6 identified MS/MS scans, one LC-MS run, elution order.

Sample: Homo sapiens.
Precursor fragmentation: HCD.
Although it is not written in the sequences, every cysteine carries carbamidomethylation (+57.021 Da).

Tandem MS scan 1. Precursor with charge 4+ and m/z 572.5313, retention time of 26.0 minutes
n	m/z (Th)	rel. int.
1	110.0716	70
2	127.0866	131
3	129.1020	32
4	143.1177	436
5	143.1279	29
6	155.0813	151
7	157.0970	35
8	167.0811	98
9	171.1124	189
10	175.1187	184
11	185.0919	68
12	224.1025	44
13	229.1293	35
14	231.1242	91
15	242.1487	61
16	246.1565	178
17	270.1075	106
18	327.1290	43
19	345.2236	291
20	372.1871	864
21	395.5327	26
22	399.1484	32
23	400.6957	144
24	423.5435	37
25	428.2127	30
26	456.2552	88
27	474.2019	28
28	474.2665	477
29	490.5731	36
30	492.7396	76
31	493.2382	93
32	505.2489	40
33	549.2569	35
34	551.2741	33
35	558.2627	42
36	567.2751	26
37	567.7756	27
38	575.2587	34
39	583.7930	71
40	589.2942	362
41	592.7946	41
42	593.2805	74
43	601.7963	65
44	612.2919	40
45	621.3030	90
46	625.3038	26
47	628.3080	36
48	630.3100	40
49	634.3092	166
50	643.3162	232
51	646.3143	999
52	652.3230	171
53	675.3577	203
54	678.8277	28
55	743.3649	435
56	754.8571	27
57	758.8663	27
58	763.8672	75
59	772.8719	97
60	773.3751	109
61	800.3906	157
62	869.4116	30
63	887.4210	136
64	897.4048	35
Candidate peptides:
  PTGSGRHPSHSTTPSGPGDEVAR (very likely)
Bond coverage: 10 of 22
Taxon: Homo sapiens
Residues whose order the peaks leave open: P1-T13
Peak annotations: 646.31 y(6); 372.19 y(7)++; 474.27 y(4); 743.36 y(7); 589.29 y(5); 345.22 y(3); 171.11 a(2); 175.12 y(1); 246.16 y(2); 800.39 y(8); 155.08 internal GP; 400.70 y(8)++; 887.42 y(9); 127.09 internal GP-CO; 773.38 b(8)-NH3; 270.11 internal PGD; 167.08 internal PS-H2O; 493.24 y(10)++ 13C; 456.26 y(4)-H2O; 492.74 y(10)++; 110.07 imm. H; 185.09 internal PS; 327.13 internal GPGD; 628.31 y(6)-H2O; 229.13 y(2)-NH3; 157.10 internal PS-CO; 399.15 internal PGDE; 869.41 y(9)-H2O

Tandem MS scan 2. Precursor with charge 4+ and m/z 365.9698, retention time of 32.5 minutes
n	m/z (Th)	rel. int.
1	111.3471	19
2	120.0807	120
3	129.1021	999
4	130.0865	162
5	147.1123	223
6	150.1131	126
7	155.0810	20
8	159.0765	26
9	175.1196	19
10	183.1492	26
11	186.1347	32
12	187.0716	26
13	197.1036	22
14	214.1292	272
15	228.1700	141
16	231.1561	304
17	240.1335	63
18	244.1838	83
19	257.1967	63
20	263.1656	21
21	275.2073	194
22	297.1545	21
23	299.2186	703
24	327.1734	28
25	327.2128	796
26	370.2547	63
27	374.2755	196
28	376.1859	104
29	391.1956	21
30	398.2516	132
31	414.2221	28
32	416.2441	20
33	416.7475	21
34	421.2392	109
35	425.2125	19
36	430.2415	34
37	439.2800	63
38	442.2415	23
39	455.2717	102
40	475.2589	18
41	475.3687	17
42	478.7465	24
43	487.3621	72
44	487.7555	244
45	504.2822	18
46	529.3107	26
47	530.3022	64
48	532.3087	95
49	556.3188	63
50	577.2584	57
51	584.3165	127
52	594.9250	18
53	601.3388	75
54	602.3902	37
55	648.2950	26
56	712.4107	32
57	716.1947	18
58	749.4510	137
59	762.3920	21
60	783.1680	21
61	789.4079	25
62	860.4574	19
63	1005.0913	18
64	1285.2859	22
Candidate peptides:
  RGIAGEKFDIVKK (near certain)
Bond coverage: 11 of 12
Taxon: Homo sapiens
Residues whose order the peaks leave open: R1-G2
Peak annotations: 129.10 y(1)-H2O; 327.21 b(3); 299.22 a(3); 214.13 b(2); 487.76 b(9)++; 147.11 y(1); 374.28 y(3); 275.21 y(2); 130.09 y(1)-NH3; 228.17 internal VK; 749.45 y(6); 398.25 b(4); 584.32 b(6); 120.08 imm. F; 421.24 b(8)-H2O++; 376.19 internal FDI; 455.27 b(5); 532.31 y(9)++; 244.18 y(4)++; 487.36 y(4); 556.32 a(6); 257.20 y(2)-H2O; 439.28 y(7)++; 370.25 a(4); 602.39 y(5); 430.24 b(8)++; 186.13 a(2); 712.41 b(7); 187.07 internal GE; 159.08 internal GE-CO; 478.75 b(9)-H2O++; 197.10 b(2)-NH3; 391.20 internal KFD; 504.28 internal KFDI

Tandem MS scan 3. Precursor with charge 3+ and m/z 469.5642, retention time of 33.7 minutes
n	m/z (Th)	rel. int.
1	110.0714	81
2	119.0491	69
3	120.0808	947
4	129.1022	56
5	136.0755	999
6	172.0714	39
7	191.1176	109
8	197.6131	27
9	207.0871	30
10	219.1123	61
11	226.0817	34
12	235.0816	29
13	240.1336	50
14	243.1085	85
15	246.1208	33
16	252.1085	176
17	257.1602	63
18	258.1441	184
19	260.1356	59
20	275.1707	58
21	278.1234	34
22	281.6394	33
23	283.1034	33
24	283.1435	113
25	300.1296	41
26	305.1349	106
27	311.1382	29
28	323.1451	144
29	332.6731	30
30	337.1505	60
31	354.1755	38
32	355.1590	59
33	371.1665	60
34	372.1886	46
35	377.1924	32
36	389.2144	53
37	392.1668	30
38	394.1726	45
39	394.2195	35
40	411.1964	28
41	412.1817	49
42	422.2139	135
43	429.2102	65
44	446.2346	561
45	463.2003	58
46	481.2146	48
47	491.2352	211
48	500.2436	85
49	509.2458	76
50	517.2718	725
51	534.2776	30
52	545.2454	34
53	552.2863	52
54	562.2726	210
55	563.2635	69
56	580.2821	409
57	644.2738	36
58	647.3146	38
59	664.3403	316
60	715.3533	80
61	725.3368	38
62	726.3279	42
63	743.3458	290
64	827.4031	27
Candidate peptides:
  HNAVSAYFAGNQK (near certain)
Bond coverage: 10 of 12
Taxon: Homo sapiens
Residues whose order the peaks leave open: H1-N2, Q12-K13
Peak annotations: 136.08 imm. Y; 120.08 imm. F; 517.27 y(5); 446.23 y(4); 580.28 b(6); 664.34 y(6); 743.35 b(7); 491.24 b(5)-H2O; 562.27 b(6)-H2O; 258.14 y(2)-NH3; 252.11 b(2); 323.15 b(3); 422.21 b(4); 283.14 internal YF-CO; 191.12 internal FA-CO; 305.13 b(3)-H2O; 243.11 internal NQ; 500.24 y(5)-NH3; 110.07 imm. H; 715.35 a(7); 509.25 b(5); 429.21 y(4)-NH3; 257.16 y(2)-H2O; 219.11 internal FA; 371.17 internal AGNQ; 275.17 y(2); 129.10 y(1)-H2O; 389.21 y(3); 552.29 a(6); 372.19 y(3)-NH3; 300.13 internal GNQ; 172.07 internal GN; 725.34 b(7)-H2O; 647.31 y(6)-NH3; 394.22 a(4); 246.12 b(5)-H2O++; 281.64 b(6)-H2O++; 332.67 y(6)++; 311.14 internal YF; 235.08 b(2)-NH3; 827.40 y(7)

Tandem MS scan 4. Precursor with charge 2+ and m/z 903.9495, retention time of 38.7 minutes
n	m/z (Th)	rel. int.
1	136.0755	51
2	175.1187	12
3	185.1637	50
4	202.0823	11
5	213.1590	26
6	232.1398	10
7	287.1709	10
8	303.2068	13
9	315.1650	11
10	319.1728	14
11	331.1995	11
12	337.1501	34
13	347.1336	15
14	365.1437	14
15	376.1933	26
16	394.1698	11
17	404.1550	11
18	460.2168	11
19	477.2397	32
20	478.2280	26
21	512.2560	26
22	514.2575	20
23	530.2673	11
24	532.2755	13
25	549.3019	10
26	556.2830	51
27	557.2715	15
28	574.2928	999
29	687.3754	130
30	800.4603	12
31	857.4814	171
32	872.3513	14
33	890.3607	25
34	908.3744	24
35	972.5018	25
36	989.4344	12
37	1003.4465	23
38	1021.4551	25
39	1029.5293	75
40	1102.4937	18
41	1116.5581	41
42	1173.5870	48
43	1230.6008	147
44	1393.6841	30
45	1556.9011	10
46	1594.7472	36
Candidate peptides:
  IVSGGYGGSGDGLIPTGSGR (near certain)
Bond coverage: 15 of 19
Taxon: Homo sapiens
Residues whose order the peaks leave open: I1-V2, S3-Y6
Peak annotations: 574.29 y(6); 857.48 y(9); 1230.60 y(14); 687.38 y(7); 1029.53 y(11); 136.08 imm. Y; 556.28 y(6)-H2O; 185.16 a(2); 1173.59 y(13); 1116.56 y(12); 1594.75 y(18); 477.24 y(5); 376.19 y(4); 213.16 b(2); 972.50 y(10); 557.27 y(6)-NH3; 365.14 internal SGGY; 319.17 y(3); 175.12 y(1); 800.46 y(8); 989.43 b(12)-H2O; 202.08 internal SGG; 460.22 y(5)-NH3; 232.14 y(2)

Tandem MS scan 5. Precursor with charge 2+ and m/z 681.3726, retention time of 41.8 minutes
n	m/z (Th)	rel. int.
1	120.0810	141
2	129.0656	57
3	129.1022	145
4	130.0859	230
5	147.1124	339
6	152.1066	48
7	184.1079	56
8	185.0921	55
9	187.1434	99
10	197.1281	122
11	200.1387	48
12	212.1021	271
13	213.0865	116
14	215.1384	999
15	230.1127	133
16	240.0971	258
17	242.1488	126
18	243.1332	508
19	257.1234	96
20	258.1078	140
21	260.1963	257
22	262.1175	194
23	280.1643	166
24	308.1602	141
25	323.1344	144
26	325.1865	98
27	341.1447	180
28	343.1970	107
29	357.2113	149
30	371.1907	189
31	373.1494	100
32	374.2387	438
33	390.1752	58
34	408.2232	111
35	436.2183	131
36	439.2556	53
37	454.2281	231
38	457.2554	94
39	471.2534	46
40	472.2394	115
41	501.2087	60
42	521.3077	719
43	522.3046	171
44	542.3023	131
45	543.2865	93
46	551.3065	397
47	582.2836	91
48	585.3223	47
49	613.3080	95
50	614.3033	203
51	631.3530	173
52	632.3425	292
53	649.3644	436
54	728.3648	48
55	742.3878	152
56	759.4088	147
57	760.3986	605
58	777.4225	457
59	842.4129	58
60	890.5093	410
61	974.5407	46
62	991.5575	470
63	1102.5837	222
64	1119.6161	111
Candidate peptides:
  LEQTLQQFNIK (near certain)
Bond coverage: 9 of 10
Taxon: Homo sapiens
Residues whose order the peaks leave open: L1-E2
Peak annotations: 215.14 a(2); 521.31 y(4); 760.40 y(6)-NH3; 243.13 b(2); 991.56 y(8); 777.42 y(6); 374.24 y(3); 649.36 y(5); 890.51 y(7); 551.31 y(9)-H2O++; 147.11 y(1); 632.34 y(5)-NH3; 212.10 internal QT-H2O; 240.10 internal EQ-H2O; 260.20 y(2); 454.23 b(4)-H2O; 130.09 y(1)-NH3; 1102.58 y(9)-NH3; 262.12 internal FN; 371.19 b(3); 357.21 y(3)-NH3; 129.10 y(1)-H2O; 120.08 imm. F; 258.11 internal EQ; 230.11 internal QT; 242.15 internal LQ; 472.24 b(4); 1119.62 y(9); 343.20 a(3); 325.19 y(5)++; 257.12 internal QQ; 390.18 internal QFN; 585.32 b(5); 471.25 internal QTLQ

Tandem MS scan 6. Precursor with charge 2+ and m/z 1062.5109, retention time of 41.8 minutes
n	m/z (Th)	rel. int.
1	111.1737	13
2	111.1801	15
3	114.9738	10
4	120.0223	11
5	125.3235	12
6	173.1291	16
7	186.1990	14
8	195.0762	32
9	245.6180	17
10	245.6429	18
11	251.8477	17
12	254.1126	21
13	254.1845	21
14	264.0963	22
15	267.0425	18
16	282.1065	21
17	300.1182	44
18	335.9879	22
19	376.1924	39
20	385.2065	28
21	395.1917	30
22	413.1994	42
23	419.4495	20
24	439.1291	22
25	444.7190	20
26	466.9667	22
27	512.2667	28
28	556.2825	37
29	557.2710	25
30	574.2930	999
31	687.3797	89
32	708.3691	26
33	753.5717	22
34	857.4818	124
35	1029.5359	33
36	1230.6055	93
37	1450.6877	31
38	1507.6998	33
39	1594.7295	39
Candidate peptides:
  ETSIVSGGYGGSGDGLIPTGSGR (very likely)
Bond coverage: 9 of 22
Taxon: Homo sapiens
Residues whose order the peaks leave open: E1-V5, G8-Y9, G10-S12, G13-D14, G15-L16, P18-T19, G20-R23
Peak annotations: 574.29 y(6); 857.48 y(9); 1230.61 y(14); 687.38 y(7); 300.12 b(3)-H2O; 413.20 b(4)-H2O; 376.19 y(4); 1594.73 y(18); 556.28 y(6)-H2O; 1029.54 y(11); 1507.70 y(17); 1450.69 y(16); 512.27 b(5)-H2O; 557.27 y(6)-NH3